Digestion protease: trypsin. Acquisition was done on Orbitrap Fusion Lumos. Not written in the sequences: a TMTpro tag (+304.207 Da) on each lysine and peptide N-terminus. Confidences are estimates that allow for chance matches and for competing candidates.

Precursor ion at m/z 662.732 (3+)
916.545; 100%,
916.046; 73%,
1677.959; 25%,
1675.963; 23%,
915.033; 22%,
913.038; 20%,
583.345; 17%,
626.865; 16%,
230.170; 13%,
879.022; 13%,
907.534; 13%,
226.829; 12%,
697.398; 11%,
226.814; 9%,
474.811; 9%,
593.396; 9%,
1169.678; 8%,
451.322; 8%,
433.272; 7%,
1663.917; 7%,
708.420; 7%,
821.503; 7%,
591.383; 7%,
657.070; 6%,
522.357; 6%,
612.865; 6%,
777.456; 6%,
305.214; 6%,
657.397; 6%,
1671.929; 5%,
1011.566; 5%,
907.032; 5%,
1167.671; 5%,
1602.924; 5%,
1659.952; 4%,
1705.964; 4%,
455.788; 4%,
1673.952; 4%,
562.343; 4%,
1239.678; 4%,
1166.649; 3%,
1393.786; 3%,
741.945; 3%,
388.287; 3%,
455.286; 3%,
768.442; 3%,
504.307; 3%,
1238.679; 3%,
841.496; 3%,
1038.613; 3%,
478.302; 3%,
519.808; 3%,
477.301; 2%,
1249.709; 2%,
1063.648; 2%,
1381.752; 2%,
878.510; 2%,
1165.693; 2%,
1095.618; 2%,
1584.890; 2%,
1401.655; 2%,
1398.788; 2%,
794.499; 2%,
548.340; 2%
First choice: QANKDIDAAK
ID confidence: 99%
Close rivals: none found
Intensity explained: 17%
Backbone bonds with an ion: 7 of 9
Order not fixed by the main ion series: N3-D5
Identified fragments: 305.214 whole tag; 433.272 b1; 451.322 y1; 504.307 b2; 522.357 y2; 583.345 b5++; 593.396 y3; 697.398 b7++; 708.420 y4; 741.945 y8++; 768.442 b9++; 777.456 y9++; 821.503 y5; 1165.693 b5; 1393.786 b7